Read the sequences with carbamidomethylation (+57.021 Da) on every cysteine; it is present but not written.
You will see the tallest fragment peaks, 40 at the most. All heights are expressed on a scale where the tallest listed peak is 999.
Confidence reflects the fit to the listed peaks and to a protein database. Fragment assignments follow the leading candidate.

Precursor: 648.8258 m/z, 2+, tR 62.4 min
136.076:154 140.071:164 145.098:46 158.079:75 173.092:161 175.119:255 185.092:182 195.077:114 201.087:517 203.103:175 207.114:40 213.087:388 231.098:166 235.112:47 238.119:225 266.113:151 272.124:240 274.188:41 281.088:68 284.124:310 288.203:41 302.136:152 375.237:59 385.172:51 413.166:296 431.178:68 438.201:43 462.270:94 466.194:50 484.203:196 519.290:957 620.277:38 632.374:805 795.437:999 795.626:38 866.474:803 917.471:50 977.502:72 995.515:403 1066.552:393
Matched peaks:
immonium Y	136.076
internal TA-CO	145.098
internal TA	173.092
y1	175.119
internal AE	201.087
a2	203.103
b2-H2O	213.087
b2	231.098
internal AEA	272.124
y2	274.188
b3-H2O	284.124
b3	302.136
y3	375.237
b4-H2O	413.166
b4	431.178
y4	462.270
b5-H2O	484.203
y5	519.290
y6	632.374
y7	795.437
y8	866.474
y9-H2O	977.502
y9	995.515
y10	1066.552
Ranked matches: {"ETAEAYLGSTVR": "firm"}
Chemical formula: C55H89N15O21; Calculated mass: 1295.6357 Da; Bond coverage: 10 of 11; Measured neutral mass: 1295.637 Da; Stretches of unproven order: E1-T2

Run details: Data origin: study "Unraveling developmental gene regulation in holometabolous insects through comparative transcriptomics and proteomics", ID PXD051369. Sampled organism(s): Bombyx mori. Conditions of this sample: material: whole animal; time: egg, freshly laid (white); stage: egg. The protease used was trypsin. Instrument and fragmentation method: Orbitrap Exploris 480, HCD.